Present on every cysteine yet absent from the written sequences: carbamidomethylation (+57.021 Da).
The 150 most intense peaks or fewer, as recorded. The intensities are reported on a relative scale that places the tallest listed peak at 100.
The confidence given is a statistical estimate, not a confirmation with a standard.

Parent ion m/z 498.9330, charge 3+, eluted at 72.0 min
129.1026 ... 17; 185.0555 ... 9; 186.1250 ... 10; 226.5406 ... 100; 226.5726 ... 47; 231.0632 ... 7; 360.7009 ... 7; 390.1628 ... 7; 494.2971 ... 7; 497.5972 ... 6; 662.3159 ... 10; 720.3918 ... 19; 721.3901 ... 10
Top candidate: DDVGKFLPEYLAK (high, 90%)
Modified residues: none
Theoretical neutral mass: 1493.7766 Da
Mass error: +0.4 ppm
Share of listed intensity explained: 30%
Bonds covered: 4 of 12
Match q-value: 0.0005
Species: Fervidobacterium gondwanense
Stretches of unproven order: V3-F6, P8-E9, Y10-K13
Fragment assignments: 720.3918 [y_6+]; 129.1026 [y_1-H2O+]; 662.3159 [b_6+]; 721.3901 [y_6+ isotope]; 494.2971 [y_4+]; 231.0632 [b_2+]; 360.7009 [y_6++]

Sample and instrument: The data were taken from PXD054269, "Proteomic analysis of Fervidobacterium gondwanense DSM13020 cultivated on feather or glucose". The sample material stems from Fervidobacterium gondwanense DSM 13020. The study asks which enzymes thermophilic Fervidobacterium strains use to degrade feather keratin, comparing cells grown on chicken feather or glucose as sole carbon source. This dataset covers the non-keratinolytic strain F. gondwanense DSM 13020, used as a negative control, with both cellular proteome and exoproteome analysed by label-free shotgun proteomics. Recorded for this sample: strain: DSM 13020; genome: CP126501. The digest was prepared with trypsin. Measurements were performed with Orbitrap Exploris 480 as the instrument.